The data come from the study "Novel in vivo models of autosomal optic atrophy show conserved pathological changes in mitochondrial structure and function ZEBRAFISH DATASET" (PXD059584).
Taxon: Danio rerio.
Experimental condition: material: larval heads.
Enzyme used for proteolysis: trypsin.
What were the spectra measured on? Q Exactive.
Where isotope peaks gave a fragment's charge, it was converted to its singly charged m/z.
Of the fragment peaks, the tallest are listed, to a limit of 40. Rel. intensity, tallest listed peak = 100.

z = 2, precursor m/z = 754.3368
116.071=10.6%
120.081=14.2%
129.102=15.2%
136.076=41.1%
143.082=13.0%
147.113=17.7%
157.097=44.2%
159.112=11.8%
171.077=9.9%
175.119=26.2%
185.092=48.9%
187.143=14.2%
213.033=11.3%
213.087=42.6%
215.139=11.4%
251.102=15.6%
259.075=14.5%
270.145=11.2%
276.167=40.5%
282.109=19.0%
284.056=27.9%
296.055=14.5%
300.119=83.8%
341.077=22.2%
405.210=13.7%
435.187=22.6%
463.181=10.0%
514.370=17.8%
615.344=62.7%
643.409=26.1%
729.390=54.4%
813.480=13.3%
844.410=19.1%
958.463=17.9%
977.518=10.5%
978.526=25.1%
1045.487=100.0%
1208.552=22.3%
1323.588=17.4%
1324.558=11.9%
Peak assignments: 175.119: y1 | 276.167: y2 | 405.210: y3 | 615.344: y5 | 729.390: y6 | 844.410: y7 | 958.463: y8 | 1045.487: y9 | 1208.552: y10 | 1323.588: y11 | 185.092: b2 | 300.119: b3 | 463.181: b4 | 282.109: b3-H2O | 157.097: a2 | 435.187: a4 | 213.087: internal PD | 251.102: internal YS | 136.076: Imm-Y
Potential peptides:
  SPDYSNDNPLETR - confident, 99%
Modifications: none
Molecular formula: C62H94N18O26
Error: +0.3 ppm
Share of listed intensity explained: 68%
Backbone bonds with an ion: 10 of 12
Taxon: Danio rerio
Precursor neutral mass: 1506.659 Da